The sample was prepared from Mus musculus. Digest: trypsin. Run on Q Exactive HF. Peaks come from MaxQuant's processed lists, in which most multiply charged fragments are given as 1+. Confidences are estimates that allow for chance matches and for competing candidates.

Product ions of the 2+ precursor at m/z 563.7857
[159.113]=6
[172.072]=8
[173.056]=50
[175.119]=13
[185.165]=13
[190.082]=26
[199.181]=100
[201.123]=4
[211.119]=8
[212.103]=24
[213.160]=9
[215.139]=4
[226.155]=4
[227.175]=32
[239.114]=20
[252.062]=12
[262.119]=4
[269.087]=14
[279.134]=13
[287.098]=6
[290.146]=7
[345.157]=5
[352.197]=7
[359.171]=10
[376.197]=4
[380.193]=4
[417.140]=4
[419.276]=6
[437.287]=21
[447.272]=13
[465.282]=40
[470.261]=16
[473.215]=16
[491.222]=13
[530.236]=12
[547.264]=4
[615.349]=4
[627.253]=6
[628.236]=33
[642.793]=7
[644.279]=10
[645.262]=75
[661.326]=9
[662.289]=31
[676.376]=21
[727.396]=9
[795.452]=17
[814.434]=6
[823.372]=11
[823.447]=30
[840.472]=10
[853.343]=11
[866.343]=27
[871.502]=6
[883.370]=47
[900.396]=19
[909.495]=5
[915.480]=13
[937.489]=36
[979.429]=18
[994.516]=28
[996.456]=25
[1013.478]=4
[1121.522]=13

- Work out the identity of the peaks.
  199.181 a_2
645.262 y_6-NH3
173.056 y_2-NH3
883.370 y_8-NH3
465.282 b_4
937.489 b_8
227.175 b_2
662.289 y_6
823.447 b_7
994.516 b_9
190.082 y_2
996.456 y_9-NH3
212.103 PN internal
676.376 b_6
437.287 a_4
239.114 TH internal
900.396 y_8
795.452 a_7
473.215 PNFN internal
447.272 b_4-H2O
530.236 PNFNG internal
359.171 PNF internal
172.072 y_2-H2O
211.119 TH-CO internal
352.197 ITH internal
287.098 y_3-NH3
909.495 a_8
262.119 NF internal
1013.478 y_9
215.139 IT internal

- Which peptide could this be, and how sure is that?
  IITHPNFNGN
Est. probability: 99%